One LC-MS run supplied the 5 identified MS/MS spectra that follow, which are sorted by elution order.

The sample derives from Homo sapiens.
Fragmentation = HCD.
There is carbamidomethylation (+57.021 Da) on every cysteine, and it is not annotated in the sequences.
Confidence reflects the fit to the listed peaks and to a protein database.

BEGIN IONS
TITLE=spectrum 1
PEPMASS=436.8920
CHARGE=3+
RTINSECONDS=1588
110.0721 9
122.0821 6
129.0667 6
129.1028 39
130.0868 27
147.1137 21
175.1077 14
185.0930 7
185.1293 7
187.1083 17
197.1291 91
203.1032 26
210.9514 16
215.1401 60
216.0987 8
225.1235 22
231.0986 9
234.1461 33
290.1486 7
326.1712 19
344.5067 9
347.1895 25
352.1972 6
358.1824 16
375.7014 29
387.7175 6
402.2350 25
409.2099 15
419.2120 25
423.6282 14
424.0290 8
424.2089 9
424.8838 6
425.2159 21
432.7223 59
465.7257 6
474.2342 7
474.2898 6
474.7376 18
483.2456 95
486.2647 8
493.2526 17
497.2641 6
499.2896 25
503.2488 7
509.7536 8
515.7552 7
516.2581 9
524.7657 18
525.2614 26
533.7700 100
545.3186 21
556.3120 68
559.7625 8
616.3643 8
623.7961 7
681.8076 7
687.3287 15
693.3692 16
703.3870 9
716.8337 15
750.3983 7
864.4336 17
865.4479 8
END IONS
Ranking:
#1 ELTTNGHGPPASK (99%)
Modifications: none
Share of listed intensity explained: 64%
Backbone bonds with an ion: 10 of 12
Taxon: Homo sapiens
Annotation: y_1 at 147.1137 | y_2 at 234.1461 | y_4 at 402.2350 | y_5 at 499.2896 | y_6 at 556.3120 | y_7 at 693.3692 | y_7++ at 347.1895 | y_8 at 750.3983 | y_8++ at 375.7014 | y_9 at 864.4336 | y_9++ at 432.7223 | y_10++ at 483.2456 | y_11++ at 533.7700 | y_1-H2O at 129.1028 | y_1-NH3 at 130.0868 | y_9-NH3++ at 424.2089 | y_10-NH3++ at 474.7376 | y_11-H2O++ at 524.7657 | y_11-NH3++ at 525.2614 | b_2-H2O at 225.1235 | b_3-H2O at 326.1712 | a_2 at 215.1401 | internal TT-CO at 175.1077 | internal TT-H2O at 185.0930 | internal TT at 203.1032 | internal TN at 216.0987 | imm(H) at 110.0721

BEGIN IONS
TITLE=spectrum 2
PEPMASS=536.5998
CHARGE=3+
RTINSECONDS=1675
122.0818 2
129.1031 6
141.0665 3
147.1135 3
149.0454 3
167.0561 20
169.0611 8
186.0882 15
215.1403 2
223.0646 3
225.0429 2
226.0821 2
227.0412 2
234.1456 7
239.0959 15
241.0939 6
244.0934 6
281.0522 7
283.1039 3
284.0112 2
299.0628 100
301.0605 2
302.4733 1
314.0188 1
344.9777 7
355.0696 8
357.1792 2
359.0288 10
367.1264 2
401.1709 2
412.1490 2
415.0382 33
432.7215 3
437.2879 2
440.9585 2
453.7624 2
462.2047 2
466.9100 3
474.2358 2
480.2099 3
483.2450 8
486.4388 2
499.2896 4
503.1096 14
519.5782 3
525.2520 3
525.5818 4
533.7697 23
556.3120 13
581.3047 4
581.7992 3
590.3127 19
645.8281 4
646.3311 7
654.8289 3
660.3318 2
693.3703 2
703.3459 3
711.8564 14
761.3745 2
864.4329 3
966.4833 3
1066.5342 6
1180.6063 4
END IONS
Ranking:
#1 ANNELTTNGHGPPASK (99%)
Modifications: none
Share of listed intensity explained: 36%
Backbone bonds with an ion: 11 of 15
Taxon: Homo sapiens
Annotation: y_1 at 147.1135 | y_2 at 234.1456 | y_5 at 499.2896 | y_6 at 556.3120 | y_7 at 693.3703 | y_9 at 864.4329 | y_9++ at 432.7215 | y_10++ at 483.2450 | y_11 at 1066.5342 | y_11++ at 533.7697 | y_12++ at 590.3127 | y_13++ at 654.8289 | y_14++ at 711.8564 | b_2 at 186.0882 | y_1-H2O at 129.1031 | y_10-H2O++ at 474.2358 | y_11-NH3++ at 525.2520 | y_12-H2O++ at 581.3047 | y_12-NH3++ at 581.7992 | y_13-H2O++ at 645.8281 | y_14-NH3++ at 703.3459 | b_2-NH3 at 169.0611 | b_3-NH3 at 283.1039 | b_4-NH3 at 412.1490 | internal NEL at 357.1792

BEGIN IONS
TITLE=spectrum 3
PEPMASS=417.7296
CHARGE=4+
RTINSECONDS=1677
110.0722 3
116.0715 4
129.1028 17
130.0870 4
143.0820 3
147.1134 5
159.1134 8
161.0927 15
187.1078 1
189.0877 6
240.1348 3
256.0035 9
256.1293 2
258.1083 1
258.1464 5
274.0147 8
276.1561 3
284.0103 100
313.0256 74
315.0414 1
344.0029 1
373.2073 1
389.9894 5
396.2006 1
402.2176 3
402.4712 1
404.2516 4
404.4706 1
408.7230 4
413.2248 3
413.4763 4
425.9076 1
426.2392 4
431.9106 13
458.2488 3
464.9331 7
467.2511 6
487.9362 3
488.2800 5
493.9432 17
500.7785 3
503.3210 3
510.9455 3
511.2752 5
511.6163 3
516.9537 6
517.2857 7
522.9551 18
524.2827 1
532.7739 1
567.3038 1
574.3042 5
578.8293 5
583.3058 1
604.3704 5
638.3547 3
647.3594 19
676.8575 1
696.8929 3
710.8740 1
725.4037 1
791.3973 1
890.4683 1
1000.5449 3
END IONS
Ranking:
#1 TSSVHRPPAMTVKKE (99%)
Modifications: none
Share of listed intensity explained: 33%
Backbone bonds with an ion: 11 of 14
Taxon: Homo sapiens
Annotation: y_2 at 276.1561 | y_3 at 404.2516 | y_4 at 503.3210 | y_5 at 604.3704 | y_9 at 1000.5449 | y_9++ at 500.7785 | y_10++ at 578.8293 | y_11++ at 647.3594 | y_11+++ at 431.9106 | y_12++ at 696.8929 | y_12+++ at 464.9331 | y_13+++ at 493.9432 | y_14+++ at 522.9551 | b_2 at 189.0877 | b_9++ at 467.2511 | b_10++ at 532.7739 | y_2-H2O at 258.1464 | y_11-H2O++ at 638.3547 | b_3-H2O at 258.1083 | b_9-H2O++ at 458.2488 | a_2 at 161.0927 | precursor-H2O++++ at 413.2248 | precursor-NH3++++ at 413.4763 | imm(H) at 110.0722

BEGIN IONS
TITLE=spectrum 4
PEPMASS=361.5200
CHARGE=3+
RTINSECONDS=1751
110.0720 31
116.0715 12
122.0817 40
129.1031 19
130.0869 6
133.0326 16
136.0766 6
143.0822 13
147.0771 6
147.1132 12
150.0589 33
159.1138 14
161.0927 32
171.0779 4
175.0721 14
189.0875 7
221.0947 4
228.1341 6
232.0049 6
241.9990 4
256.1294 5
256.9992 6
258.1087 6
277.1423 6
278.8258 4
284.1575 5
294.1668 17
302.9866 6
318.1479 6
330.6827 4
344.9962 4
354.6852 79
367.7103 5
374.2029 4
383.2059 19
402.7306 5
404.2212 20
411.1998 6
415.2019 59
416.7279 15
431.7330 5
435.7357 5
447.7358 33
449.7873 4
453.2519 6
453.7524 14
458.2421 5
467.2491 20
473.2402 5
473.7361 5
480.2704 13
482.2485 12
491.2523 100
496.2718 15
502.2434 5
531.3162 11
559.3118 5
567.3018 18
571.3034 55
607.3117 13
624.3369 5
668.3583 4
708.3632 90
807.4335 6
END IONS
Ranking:
#1 TSSVHRPPAM (99%)
Modifications: none
Share of listed intensity explained: 67%
Backbone bonds with an ion: 9 of 9
Taxon: Homo sapiens
Annotation: y_1 at 150.0589 | y_2 at 221.0947 | y_3 at 318.1479 | y_4 at 415.2019 | y_5 at 571.3034 | y_6 at 708.3632 | y_6++ at 354.6852 | y_7 at 807.4335 | y_7++ at 404.2212 | y_8++ at 447.7358 | y_9++ at 491.2523 | b_2 at 189.0875 | b_7++ at 383.2059 | b_8++ at 431.7330 | b_9++ at 467.2491 | y_9-H2O++ at 482.2485 | b_2-H2O at 171.0779 | b_3-H2O at 258.1087 | b_7-H2O++ at 374.2029 | b_9-H2O++ at 458.2421 | a_2 at 161.0927 | internal SS-CO at 147.0771 | internal SS at 175.0721 | internal HR at 294.1668 | internal SSVH at 411.1998 | internal SVHR at 480.2704 | imm(H) at 110.0720

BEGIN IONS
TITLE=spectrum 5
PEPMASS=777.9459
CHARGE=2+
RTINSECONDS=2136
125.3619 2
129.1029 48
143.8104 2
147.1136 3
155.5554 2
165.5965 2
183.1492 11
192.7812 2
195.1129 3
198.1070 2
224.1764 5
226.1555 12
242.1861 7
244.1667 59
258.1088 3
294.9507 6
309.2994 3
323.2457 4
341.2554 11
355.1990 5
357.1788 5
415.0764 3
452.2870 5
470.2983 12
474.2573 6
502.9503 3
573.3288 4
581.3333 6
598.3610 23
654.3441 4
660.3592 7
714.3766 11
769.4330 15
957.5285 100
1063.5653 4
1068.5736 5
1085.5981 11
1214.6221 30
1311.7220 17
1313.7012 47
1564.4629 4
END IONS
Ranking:
#1 KIVEQPTVSVTEPK (99%)
Modifications: none
Share of listed intensity explained: 88%
Backbone bonds with an ion: 9 of 13
Taxon: Homo sapiens
Annotation: y_1 at 147.1136 | y_2 at 244.1667 | y_4 at 474.2573 | y_5 at 573.3288 | y_6 at 660.3592 | y_9 at 957.5285 | y_10 at 1085.5981 | y_11 at 1214.6221 | y_12 at 1313.7012 | b_2 at 242.1861 | b_3 at 341.2554 | b_4 at 470.2983 | b_5 at 598.3610 | b_12 at 1311.7220 | y_1-H2O at 129.1029 | y_2-H2O at 226.1555 | y_3-H2O at 355.1990 | y_10-NH3 at 1068.5736 | b_2-H2O at 224.1764 | b_3-H2O at 323.2457 | b_4-H2O at 452.2870 | b_5-NH3 at 581.3333 | precursor-NH3++ at 769.4330 | internal EQ at 258.1088 | internal VEQ at 357.1788